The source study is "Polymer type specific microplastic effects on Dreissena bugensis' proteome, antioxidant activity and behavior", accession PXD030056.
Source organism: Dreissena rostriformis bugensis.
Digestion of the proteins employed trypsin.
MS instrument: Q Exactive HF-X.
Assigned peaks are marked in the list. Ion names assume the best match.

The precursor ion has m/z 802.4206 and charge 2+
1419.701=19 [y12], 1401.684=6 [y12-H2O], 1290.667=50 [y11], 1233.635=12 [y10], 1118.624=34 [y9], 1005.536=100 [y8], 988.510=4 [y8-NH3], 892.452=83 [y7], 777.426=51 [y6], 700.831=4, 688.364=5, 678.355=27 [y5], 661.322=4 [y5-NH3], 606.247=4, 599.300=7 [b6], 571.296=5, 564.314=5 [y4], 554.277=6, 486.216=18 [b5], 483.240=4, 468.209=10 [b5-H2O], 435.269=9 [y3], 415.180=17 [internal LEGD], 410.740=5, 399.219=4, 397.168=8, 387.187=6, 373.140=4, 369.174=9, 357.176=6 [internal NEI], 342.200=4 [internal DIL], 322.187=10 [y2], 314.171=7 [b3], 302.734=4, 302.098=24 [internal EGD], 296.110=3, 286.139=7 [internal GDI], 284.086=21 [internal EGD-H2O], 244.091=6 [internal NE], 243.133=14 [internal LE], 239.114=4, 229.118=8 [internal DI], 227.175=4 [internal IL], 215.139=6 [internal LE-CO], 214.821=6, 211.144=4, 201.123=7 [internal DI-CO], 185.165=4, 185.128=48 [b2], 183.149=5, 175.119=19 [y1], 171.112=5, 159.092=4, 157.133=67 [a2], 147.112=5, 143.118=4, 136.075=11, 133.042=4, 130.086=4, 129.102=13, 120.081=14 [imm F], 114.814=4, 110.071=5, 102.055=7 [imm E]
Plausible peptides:
1. ALEGDILDVNEIFR (very strong, 99%)
Theoretical neutral mass: 1602.8253 Da
Mass error: +0.8 ppm
Matched intensity: 83%
Bonds covered: 12 of 13
From protein: t-SNARE coiled-coil homology domain-containing protein (DPMN_006300, A0A9D4MV06)
Residues: 189-202
Observed mass: 1602.827 Da
Order not shown by the fragments: A1-L2